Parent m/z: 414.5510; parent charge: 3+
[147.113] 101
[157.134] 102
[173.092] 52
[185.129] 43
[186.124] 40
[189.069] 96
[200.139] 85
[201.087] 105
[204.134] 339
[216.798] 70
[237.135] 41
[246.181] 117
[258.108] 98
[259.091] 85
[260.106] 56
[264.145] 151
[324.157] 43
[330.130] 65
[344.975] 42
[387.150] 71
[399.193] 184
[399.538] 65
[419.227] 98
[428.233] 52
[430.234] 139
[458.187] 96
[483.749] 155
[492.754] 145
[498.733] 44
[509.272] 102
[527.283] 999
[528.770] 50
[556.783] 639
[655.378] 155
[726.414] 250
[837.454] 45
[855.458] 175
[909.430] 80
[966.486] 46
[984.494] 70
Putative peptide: ALVHHHDADVK - 0.90
Elemental formula: C54H84N18O16
Theoretical neutral mass: 1240.6313 Da
Precursor mass error: -0.1 ppm
Explained intensity: 8%
Cleavages seen: 3 of 10
Organism: Bos taurus
Matched peaks: y1 147.113, y2 246.181, b2 185.129, b9^2 498.733, a2 157.134
Likely interfering peptide: MGAEEAKPPEGK [z=3] - b2 189.069, y2 204.134, b3 260.106, y5 527.283, y6 655.378, y7 726.414, y8 855.458, y9 984.494

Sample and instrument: The sample originates from Bos taurus. The sample: material: hypothalamic arcuate nucleus. Digestion of the proteins employed trypsin. Acquisition details: instrument Q Exactive HF, fragmentation HCD.